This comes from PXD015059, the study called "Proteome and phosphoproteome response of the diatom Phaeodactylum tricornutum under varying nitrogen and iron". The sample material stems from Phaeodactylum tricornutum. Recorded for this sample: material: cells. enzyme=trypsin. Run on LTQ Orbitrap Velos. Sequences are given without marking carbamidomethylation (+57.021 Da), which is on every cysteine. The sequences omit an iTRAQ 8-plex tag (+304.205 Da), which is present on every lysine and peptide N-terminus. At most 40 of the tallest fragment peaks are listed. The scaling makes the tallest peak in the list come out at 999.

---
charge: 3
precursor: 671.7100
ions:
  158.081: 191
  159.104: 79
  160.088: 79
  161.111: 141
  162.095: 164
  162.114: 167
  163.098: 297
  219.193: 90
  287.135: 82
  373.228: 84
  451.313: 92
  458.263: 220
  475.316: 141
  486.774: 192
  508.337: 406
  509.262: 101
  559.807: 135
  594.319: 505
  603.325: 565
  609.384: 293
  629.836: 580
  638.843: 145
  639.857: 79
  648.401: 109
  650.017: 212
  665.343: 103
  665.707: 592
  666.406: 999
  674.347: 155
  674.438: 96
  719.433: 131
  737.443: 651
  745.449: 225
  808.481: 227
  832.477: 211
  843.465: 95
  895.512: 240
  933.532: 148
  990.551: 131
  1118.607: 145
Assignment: GIAQASTGQSAAGTGK, probability 0.99
PTMs: only the fixed ones
Molecular formula: C70[13C]14H145N25[15N]2O29
Calculated monoisotopic mass: 2012.1112 Da
Precursor mass error: -1.5 ppm
Bond coverage: 12 of 15
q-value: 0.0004
Organism: Phaeodactylum tricornutum
Measured neutral mass: 2012.108 Da
Labelled peaks: internal-QAS = 287.135; y1 = 451.313; b2 = 475.316; y2 = 508.337; y3 = 609.384; y4-18 = 648.401; precursor-18(3+) = 665.707; y4 = 666.406; y5-18 = 719.433; y5 = 737.443; b5 = 745.449; y6 = 808.481; b6 = 832.477; y7 = 895.512; b7 = 933.532; b8 = 990.551; b9 = 1118.607